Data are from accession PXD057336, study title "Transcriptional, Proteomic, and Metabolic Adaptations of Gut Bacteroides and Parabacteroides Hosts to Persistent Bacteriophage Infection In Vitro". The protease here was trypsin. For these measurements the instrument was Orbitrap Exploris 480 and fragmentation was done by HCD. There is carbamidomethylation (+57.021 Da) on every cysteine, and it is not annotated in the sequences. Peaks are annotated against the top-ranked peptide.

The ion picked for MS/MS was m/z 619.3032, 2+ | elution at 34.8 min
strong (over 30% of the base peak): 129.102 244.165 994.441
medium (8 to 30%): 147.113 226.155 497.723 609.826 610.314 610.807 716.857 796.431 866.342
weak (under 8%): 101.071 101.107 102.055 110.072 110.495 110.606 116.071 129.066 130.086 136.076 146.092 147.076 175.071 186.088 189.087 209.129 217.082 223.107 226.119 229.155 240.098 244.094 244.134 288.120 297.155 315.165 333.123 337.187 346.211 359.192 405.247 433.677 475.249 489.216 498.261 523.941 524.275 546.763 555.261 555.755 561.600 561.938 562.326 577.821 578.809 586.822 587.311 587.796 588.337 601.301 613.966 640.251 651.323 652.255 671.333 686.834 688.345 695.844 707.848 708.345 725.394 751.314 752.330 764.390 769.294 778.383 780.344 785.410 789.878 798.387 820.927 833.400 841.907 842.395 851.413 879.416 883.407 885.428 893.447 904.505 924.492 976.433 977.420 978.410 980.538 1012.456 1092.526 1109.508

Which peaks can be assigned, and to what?
y1 = 147.113, y2 = 244.165, y3 = 359.192, y7 = 883.407, y8 = 1012.456, y9 = 1109.508, y9^2+ = 555.261, b2 = 226.155, b6 = 780.344, b7 = 879.416, b8 = 994.441, b8^2+ = 497.723, y1-H2O = 129.102, y1-NH3 = 130.086, b2-NH3 = 209.129, b3-H2O = 337.187, b8-H2O = 976.433, b8-NH3 = 977.420, b8-NH3^2+ = 489.216, a1 = 101.107, a7 = 851.413, PEQCH internal = 652.255, PEQCHV internal = 751.314, imm. Q = 101.071, imm. E = 102.055, imm. H = 110.072

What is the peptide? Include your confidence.
KPEQCHVDPK (confidence 99%)

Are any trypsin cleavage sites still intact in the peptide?
Zero missed sites.

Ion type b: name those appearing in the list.
b2, b6, b7 and b8.

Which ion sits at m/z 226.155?
m/z 226.155 is due to b2, that is, the first 2 residues (KP), charge 1+.